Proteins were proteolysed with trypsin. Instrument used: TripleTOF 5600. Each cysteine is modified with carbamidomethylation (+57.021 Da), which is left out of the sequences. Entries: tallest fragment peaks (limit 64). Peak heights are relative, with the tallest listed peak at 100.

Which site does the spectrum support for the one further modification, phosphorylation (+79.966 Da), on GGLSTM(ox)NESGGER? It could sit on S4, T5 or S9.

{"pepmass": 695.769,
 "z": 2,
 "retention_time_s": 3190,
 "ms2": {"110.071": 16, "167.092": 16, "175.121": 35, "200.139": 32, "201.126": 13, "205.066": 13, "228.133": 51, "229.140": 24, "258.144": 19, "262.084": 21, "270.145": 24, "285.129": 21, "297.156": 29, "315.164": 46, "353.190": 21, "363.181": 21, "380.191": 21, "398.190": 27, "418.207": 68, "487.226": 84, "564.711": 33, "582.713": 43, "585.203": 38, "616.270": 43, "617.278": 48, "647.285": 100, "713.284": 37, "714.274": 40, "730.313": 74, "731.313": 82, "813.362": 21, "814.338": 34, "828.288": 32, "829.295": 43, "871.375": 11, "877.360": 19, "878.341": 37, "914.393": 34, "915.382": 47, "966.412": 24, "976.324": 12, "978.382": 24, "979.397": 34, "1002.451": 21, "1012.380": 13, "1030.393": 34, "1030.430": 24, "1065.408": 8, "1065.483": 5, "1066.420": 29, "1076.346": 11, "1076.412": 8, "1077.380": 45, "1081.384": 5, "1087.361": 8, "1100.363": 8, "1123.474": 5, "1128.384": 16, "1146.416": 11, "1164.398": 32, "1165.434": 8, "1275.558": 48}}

S9, not T5, is consistent with y5 at 585.203 and y7 at 828.288. S9 fits b4 at 315.164, y5 at 585.203 and y7 at 828.288; the alternative, S4, fails to. GGLSTM(ox)NES(ph)GGER, modified at S9.

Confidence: 0.99
Peak assignments:
175.121,y1
418.207,y4
585.203,y5
828.288,y7
228.133,b3
315.164,b4
1087.361,b11
487.226,y5-H3PO4
616.270,y6-H3PO4
730.313,y7-H3PO4
877.360,y8-H3PO4
978.382,y9-H3PO4
1065.408,y10-H3PO4
297.156,b4-H2O
200.139,a3
258.144,internal-GLS